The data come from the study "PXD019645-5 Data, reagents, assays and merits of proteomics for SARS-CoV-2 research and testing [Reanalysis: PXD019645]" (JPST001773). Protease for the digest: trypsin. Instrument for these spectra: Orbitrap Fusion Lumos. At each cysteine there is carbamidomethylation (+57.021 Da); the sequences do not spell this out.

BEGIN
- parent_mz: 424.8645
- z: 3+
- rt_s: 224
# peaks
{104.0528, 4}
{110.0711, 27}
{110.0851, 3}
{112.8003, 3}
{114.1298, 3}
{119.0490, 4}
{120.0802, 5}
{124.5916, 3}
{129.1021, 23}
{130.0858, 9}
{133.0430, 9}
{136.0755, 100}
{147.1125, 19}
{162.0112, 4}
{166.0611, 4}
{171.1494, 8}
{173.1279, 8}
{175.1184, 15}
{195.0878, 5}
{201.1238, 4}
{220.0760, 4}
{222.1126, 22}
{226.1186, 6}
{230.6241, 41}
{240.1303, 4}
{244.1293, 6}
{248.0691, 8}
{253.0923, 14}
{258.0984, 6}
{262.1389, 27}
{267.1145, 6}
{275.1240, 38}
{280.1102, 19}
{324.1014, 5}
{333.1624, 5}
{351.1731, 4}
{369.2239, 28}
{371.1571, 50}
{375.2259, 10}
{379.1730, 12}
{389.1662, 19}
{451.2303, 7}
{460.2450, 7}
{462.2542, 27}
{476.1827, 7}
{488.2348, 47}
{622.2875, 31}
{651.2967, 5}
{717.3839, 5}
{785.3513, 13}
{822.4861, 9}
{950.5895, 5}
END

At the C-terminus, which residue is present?
The residue is lysine (K).

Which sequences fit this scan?
- HHNVYCSLDK (0.99)

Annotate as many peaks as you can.
* 147.1125 = y1+
* 262.1389 = y2+
* 375.2259 = y3+
* 462.2542 = y4+
* 622.2875 = y5+
* 785.3513 = y6+
* 275.1240 = b2+
* 389.1662 = b3+
* 195.0878 = b3++
* 488.2348 = b4+
* 651.2967 = b5+
* 129.1021 = y1-H2O+
* 130.0858 = y1-NH3+
* 244.1293 = y2-H2O+
* 371.1571 = b3-H2O+
* 173.1279 = internal-SL-CO
* 201.1238 = internal-SL
* 220.0760 = internal-CS-CO
* 248.0691 = internal-CS
* 324.1014 = internal-YC
* 476.1827 = internal-CSLD
* 110.0711 = immonium H
* 133.0430 = immonium C(cam)
* 136.0755 = immonium Y

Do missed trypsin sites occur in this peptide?
None were missed.

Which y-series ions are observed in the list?
y1, y2, y3, y4, y5 and y6.

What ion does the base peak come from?
The peak at m/z 136.0755 is assigned to immonium Y, which represents the immonium ion of tyrosine.

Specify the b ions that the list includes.
b2, b3, b4 and b5.